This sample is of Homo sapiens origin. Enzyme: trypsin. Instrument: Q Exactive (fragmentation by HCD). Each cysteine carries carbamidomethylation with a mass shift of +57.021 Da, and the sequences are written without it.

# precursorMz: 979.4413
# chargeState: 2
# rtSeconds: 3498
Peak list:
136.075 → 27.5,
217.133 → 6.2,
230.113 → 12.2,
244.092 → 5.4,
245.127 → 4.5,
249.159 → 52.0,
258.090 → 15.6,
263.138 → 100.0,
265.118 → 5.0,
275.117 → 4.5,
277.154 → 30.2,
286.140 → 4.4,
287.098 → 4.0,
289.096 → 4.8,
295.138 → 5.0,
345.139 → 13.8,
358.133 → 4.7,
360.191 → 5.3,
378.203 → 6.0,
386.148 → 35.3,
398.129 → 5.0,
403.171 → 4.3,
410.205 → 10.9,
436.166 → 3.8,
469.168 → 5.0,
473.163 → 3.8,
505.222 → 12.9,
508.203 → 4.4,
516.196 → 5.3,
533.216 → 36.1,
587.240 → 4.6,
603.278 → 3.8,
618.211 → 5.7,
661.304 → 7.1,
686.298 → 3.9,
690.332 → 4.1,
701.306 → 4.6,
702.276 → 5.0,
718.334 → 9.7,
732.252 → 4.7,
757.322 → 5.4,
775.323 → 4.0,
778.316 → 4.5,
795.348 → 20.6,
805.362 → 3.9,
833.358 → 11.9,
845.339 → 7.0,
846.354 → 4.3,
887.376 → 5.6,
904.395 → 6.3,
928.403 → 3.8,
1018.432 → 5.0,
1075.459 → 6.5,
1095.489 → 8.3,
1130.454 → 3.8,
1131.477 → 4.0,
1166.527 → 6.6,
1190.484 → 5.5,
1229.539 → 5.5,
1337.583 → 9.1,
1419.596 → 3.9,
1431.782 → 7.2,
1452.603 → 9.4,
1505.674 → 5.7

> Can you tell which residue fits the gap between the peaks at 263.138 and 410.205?
The residue matching the gap of 147.067 is phenylalanine (F), residue mass 147.068.

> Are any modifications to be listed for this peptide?
None.

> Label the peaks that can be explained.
{"136.075": "Y immonium", "230.113": "int TQ", "244.092": "int QD", "245.127": "y2-H2O+", "249.159": "a2+", "258.090": "int PC", "263.138": "y2+", "265.118": "int YT", "277.154": "b2+", "287.098": "int DGN", "289.096": "int CQ", "345.139": "int TQD", "358.133": "int DGNA", "360.191": "b3-H2O+", "378.203": "b3+", "386.148": "int PCQ", "410.205": "y3+", "436.166": "int CQF", "508.203": "int YTQD", "533.216": "int PCQF", "603.278": "b5-H2O+", "775.323": "b7-NH3+", "778.316": "y6-NH3+", "795.348": "y6+", "846.354": "b8-NH3+", "1095.489": "y9+", "1166.527": "y10+", "1337.583": "y12+"}

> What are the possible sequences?
LYTQDGNADGKPCQFPF
Est. probability: 99%

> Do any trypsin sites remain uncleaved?
No.